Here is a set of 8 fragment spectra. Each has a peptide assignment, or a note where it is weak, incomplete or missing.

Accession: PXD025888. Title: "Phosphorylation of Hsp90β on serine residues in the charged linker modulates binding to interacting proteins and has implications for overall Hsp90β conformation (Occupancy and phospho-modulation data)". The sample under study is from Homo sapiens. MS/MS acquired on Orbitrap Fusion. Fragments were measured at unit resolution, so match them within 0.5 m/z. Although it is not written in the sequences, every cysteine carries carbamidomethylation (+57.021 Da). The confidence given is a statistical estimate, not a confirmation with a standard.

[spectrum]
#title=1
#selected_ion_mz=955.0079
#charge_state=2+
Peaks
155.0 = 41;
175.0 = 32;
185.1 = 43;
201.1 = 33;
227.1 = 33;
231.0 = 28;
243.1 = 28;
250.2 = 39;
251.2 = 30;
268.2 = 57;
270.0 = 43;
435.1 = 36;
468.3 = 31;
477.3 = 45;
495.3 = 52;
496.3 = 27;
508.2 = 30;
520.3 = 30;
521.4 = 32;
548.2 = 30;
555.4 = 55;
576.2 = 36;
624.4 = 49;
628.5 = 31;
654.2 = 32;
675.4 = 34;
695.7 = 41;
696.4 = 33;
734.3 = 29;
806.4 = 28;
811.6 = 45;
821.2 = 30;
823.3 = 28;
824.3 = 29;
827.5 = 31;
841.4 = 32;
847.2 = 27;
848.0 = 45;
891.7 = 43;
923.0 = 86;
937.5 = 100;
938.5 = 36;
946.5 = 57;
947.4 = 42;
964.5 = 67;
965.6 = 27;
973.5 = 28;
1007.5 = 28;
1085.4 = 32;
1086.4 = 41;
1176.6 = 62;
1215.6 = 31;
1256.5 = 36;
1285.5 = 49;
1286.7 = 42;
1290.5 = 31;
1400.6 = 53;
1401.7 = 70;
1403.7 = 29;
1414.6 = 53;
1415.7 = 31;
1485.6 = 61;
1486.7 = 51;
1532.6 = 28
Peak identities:
| m/z | ion |
|---|---|
| 155.0 | y1 |
| 268.2 | y2 |
| 468.3 | y4 |
| 555.4 | y5 |
| 654.2 | y6 |
| 1085.4 | y10 |
| 1285.5 | y12 |
| 1414.6 | y13 |
| 1485.6 | y14 |
| 811.6 | y15^2 |
| 175.0 | b2 |
| 495.3 | b5 |
| 624.4 | b6 |
| 824.3 | b8 |
| 520.3 | b10^2 |
| 250.2 | y2-H2O |
| 734.3 | y14-H2O^2 |
| 477.3 | b5-H2O |
| 806.4 | b8-H2O |
| 1286.7 | y12 iso1 |
| 1415.7 | y13 iso1 |
| 1486.7 | y14 iso1 |
Assignment: SSLK[Label:13C(6)15N(2)]AEAENTSEVSTVLK[Label:13C(6)15N(2)] (high)
Elemental formula: C67[13C]12H137N17[15N]4O32

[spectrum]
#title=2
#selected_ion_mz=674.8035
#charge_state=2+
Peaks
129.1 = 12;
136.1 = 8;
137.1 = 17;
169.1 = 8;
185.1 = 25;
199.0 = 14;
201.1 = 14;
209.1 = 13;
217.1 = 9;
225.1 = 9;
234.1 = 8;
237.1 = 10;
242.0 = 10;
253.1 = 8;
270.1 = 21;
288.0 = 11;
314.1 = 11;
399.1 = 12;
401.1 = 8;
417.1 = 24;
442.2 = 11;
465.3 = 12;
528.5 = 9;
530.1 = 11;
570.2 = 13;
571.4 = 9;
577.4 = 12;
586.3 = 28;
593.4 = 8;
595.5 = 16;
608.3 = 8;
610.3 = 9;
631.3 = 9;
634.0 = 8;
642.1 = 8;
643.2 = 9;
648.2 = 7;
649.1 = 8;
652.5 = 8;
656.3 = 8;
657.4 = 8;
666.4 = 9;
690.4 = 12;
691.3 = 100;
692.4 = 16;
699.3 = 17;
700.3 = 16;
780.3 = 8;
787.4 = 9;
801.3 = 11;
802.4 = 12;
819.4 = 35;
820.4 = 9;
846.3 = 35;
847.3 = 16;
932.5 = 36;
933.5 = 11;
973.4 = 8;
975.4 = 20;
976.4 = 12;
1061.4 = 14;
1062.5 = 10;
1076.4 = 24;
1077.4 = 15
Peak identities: -
Assignment: no peptide assigned

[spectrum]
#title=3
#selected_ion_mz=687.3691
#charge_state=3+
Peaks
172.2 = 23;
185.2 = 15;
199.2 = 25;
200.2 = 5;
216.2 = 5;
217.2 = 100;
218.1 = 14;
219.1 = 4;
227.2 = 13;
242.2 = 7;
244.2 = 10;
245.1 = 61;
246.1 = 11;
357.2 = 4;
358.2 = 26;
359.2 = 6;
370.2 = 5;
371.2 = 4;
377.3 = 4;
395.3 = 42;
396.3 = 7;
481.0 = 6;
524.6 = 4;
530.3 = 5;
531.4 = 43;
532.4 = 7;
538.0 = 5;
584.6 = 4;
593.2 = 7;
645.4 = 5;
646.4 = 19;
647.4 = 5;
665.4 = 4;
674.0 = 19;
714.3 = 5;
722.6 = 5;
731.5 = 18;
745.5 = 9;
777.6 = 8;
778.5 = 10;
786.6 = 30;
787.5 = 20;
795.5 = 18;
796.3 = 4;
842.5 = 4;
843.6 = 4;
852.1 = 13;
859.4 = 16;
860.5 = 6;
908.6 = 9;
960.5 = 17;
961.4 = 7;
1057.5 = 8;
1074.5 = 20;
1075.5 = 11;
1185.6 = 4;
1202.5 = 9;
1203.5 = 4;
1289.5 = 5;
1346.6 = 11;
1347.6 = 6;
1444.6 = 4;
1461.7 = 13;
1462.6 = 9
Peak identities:
| m/z | ion |
|---|---|
| 185.2 | y1 |
| 395.3 | y3 |
| 531.4 | y4 |
| 646.4 | y5 |
| 745.5 | y6 |
| 859.4 | y7 |
| 960.5 | y8 |
| 481.0 | y8^2 |
| 1074.5 | y9 |
| 538.0 | y9^2 |
| 1202.5 | y10 |
| 1289.5 | y11 |
| 645.4 | y11^2 |
| 1346.6 | y12 |
| 674.0 | y12^2 |
| 1461.7 | y13 |
| 731.5 | y13^2 |
| 795.5 | y14^2 |
| 852.1 | y15^2 |
| 908.6 | y16^2 |
| 245.1 | b2 |
| 358.2 | b3 |
| 714.3 | b6 |
| 377.3 | y3-H2O |
| 842.5 | y7-NH3 |
| 1185.6 | y10-NH3 |
| 786.6 | y14-H2O^2 |
| 227.2 | b2-H2O |
| 217.2 | a2 |
| 359.2 | b3 iso1 |
| 396.3 | y3 iso1 |
| 532.4 | y4 iso1 |
| 647.4 | y5 iso1 |
| 860.5 | y7 iso1 |
| 961.4 | y8 iso1 |
| 1075.5 | y9 iso1 |
| 1203.5 | y10 iso1 |
| 1347.6 | y12 iso1 |
| 1462.6 | y13 iso1 |
Assignment: MILIQDGSQNTNVDK[Label:13C(6)15N(2)]PLR[Label:13C(6)15N(4)] (high)
Elemental formula: C74[13C]12H148N20[15N]6O29S

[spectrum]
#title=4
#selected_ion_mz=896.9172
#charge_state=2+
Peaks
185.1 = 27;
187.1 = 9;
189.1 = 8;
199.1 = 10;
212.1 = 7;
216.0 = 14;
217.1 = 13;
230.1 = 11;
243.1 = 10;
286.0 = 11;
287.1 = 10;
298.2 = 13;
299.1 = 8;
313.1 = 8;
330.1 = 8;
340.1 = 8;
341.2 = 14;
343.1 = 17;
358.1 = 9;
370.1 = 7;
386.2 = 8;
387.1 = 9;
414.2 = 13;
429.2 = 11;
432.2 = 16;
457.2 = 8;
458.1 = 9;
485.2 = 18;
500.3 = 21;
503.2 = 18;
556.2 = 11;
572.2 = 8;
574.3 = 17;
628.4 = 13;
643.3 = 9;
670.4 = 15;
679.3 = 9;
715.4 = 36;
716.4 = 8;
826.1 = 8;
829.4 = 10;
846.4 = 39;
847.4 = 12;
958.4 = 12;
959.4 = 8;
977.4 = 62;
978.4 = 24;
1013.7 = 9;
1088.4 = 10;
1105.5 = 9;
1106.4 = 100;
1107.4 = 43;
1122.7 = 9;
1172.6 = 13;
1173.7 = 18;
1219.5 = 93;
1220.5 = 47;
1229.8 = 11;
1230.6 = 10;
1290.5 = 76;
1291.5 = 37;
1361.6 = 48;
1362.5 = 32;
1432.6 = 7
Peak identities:
| m/z | ion |
|---|---|
| 185.1 | y1 |
| 298.2 | y2 |
| 429.2 | y3 |
| 500.3 | y4 |
| 628.4 | y5 |
| 715.4 | y6 |
| 846.4 | y7 |
| 977.4 | y8 |
| 1106.4 | y9 |
| 1219.5 | y10 |
| 1290.5 | y11 |
| 1361.6 | y12 |
| 1432.6 | y13 |
| 217.1 | b2 |
| 432.2 | b5 |
| 503.2 | b6 |
| 574.3 | b7 |
| 829.4 | y7-NH3 |
| 1088.4 | y9-H2O |
| 199.1 | b2-H2O |
| 286.0 | b3-H2O |
| 343.1 | b4-H2O |
| 414.2 | b5-H2O |
| 485.2 | b6-H2O |
| 556.2 | b7-H2O |
| 189.1 | a2 |
| 716.4 | y6 iso1 |
| 847.4 | y7 iso1 |
| 978.4 | y8 iso1 |
| 1107.4 | y9 iso1 |
| 1220.5 | y10 iso1 |
| 1291.5 | y11 iso1 |
| 1362.5 | y12 iso1 |
Assignment: DTSGAAALEMMSQAMIR[Label:13C(6)15N(4)] (high)
Elemental formula: C65[13C]6H123N17[15N]4O26S3

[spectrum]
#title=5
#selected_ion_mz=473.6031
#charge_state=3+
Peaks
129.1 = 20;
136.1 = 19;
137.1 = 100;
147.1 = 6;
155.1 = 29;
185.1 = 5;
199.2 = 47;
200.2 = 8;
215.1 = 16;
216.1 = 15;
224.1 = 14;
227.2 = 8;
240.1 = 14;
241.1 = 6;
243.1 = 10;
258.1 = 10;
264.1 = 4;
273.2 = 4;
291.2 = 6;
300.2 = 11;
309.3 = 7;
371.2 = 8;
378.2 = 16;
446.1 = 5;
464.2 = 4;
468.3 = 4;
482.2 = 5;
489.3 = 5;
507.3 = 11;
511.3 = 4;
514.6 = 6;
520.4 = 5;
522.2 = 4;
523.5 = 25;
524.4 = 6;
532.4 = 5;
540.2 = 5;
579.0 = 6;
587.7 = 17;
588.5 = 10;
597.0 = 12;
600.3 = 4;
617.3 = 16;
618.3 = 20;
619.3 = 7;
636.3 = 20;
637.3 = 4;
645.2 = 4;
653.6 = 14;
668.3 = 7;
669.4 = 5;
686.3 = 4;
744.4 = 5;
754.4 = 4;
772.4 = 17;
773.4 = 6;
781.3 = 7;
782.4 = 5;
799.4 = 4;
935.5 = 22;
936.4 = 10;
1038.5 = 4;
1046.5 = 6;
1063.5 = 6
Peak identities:
| m/z | ion |
|---|---|
| 155.1 | y1 |
| 291.2 | y2 |
| 378.2 | y3 |
| 507.3 | y4 |
| 636.3 | y5 |
| 772.4 | y6 |
| 258.1 | y6^3 |
| 935.5 | y7 |
| 468.3 | y7^2 |
| 1063.5 | y8 |
| 532.4 | y8^2 |
| 597.0 | y9^2 |
| 653.6 | y10^2 |
| 227.2 | b2 |
| 137.1 | y1-H2O |
| 273.2 | y2-H2O |
| 489.3 | y4-H2O |
| 618.3 | y5-H2O |
| 754.4 | y6-H2O |
| 1046.5 | y8-NH3 |
| 587.7 | y9-H2O^2 |
| 199.2 | a2 |
| 136.1 | immonium Y |
| 637.3 | y5 iso1 |
| 773.4 | y6 iso1 |
| 936.4 | y7 iso1 |
Assignment: LLEQYK[Label:13C(6)15N(2)]EESK[Label:13C(6)15N(2)]K[Label:13C(6)15N(2)] (high)
Elemental formula: C44[13C]18H103N9[15N]6O21

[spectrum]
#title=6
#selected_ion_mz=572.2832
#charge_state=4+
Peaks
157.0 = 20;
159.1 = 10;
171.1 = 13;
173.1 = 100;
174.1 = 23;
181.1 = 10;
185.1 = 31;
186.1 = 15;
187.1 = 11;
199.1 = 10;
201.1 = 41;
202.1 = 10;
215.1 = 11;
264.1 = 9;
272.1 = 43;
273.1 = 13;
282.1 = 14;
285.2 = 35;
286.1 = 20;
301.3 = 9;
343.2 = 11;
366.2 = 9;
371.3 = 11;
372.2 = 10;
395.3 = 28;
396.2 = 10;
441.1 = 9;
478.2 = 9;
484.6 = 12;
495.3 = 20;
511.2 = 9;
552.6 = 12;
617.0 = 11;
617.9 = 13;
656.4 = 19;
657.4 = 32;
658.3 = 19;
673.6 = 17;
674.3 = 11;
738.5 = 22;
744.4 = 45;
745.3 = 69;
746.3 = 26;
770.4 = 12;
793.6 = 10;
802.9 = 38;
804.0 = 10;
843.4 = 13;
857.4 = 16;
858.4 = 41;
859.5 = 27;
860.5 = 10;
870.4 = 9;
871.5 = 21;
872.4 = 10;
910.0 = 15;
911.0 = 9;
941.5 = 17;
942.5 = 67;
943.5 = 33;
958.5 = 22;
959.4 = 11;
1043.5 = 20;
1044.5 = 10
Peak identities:
| m/z | ion |
|---|---|
| 185.1 | y1 |
| 495.3 | y7^2 |
| 674.3 | y10^2 |
| 738.5 | y11^2 |
| 802.9 | y12^2 |
| 910.0 | y14^2 |
| 958.5 | y15^2 |
| 1043.5 | y17^2 |
| 201.1 | b2 |
| 272.1 | b3 |
| 371.3 | b4 |
| 285.2 | b6^2 |
| 173.1 | a2 |
| 843.4 | y6-NH3 or b15^2 |
Assignment: SLAVPTIEELEDEEER[Label:13C(6)15N(4)]NHR[Label:13C(6)15N(4)] (high)
Elemental formula: C82[13C]12H152N20[15N]8O37

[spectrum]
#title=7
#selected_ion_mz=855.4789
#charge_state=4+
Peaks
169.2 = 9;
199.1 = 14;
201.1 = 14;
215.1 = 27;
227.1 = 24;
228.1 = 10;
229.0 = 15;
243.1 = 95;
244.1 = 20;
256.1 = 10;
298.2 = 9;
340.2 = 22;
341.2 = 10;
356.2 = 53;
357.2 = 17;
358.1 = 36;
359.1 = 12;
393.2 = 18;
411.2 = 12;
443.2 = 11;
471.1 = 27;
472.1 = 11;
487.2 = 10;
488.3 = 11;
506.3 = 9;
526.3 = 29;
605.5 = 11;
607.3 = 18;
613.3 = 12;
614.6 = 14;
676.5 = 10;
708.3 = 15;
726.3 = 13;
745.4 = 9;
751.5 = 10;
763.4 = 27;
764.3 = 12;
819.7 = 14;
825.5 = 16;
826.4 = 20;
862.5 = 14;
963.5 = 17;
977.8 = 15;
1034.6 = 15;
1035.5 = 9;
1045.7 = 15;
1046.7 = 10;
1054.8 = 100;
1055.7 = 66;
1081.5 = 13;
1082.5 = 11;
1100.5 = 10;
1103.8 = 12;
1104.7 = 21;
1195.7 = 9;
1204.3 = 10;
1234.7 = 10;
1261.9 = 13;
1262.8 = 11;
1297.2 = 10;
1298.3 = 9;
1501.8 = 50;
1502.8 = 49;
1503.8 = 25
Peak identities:
| m/z | ion |
|---|---|
| 256.1 | y2 |
| 393.2 | y3 |
| 506.3 | y4 |
| 605.5 | y5 |
| 676.5 | y6 |
| 763.4 | y7 |
| 862.5 | y8 |
| 963.5 | y9 |
| 1034.6 | y10 |
| 1234.7 | y12 |
| 1501.8 | y15 |
| 751.5 | y15^2 |
| 819.7 | y16^2 |
| 1054.8 | y20^2 |
| 1204.3 | y23^2 |
| 1261.9 | y24^2 |
| 1297.2 | y25^2 |
| 243.1 | b2 |
| 356.2 | b3 |
| 487.2 | b4 |
| 826.4 | b7 |
| 488.3 | y4-H2O |
| 745.4 | y7-H2O |
| 1045.7 | y20-H2O^2 |
| 1081.5 | b10-H2O |
| 215.1 | a2 |
| 357.2 | b3 iso1 |
| 764.3 | y7 iso1 |
| 1035.5 | y10 iso1 |
| 1082.5 | b10-H2O iso1 |
| 1502.8 | y15 iso1 |
Assignment: IEIMPELADSLVPMEIK[Label:13C(6)15N(2)]PGISLATVSAVLHTK[Label:13C(6)15N(2)] (high)
Elemental formula: C141[13C]12H260N32[15N]4O46S2

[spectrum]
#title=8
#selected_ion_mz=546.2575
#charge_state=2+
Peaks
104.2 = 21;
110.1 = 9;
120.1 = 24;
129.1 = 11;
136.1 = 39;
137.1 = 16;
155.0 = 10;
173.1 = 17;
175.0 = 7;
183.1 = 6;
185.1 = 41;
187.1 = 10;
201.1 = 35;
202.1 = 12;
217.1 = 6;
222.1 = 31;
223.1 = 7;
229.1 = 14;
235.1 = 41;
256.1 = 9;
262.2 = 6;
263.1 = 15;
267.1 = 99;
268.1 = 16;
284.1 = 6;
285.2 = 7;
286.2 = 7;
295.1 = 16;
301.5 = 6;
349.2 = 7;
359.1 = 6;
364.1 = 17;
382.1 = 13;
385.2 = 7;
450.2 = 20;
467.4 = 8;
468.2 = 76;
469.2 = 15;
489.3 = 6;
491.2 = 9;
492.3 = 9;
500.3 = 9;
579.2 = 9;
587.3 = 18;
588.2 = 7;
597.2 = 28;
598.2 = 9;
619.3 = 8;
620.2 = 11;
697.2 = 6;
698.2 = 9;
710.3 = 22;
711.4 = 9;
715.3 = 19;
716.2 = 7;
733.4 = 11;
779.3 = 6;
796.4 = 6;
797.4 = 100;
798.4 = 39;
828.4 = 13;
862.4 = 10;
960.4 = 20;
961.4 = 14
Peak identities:
| m/z | ion |
|---|---|
| 185.1 | y1 |
| 468.2 | y4 |
| 235.1 | y4^2 |
| 597.2 | y5 |
| 710.3 | y6 |
| 797.4 | y7 |
| 960.4 | y8 |
| 295.1 | b2 |
| 382.1 | b3 |
| 450.2 | y4-H2O |
| 579.2 | y5-H2O |
| 779.3 | y7-H2O |
| 364.1 | b3-H2O |
| 267.1 | a2 |
| 136.1 | immonium Y |
| 469.2 | y4 iso1 |
| 598.2 | y5 iso1 |
| 711.4 | y6 iso1 |
| 798.4 | y7 iso1 |
| 961.4 | y8 iso1 |
Assignment: MYSIEPADR[Label:13C(6)15N(4)] (high)
Elemental formula: C40[13C]6H72N8[15N]4O16S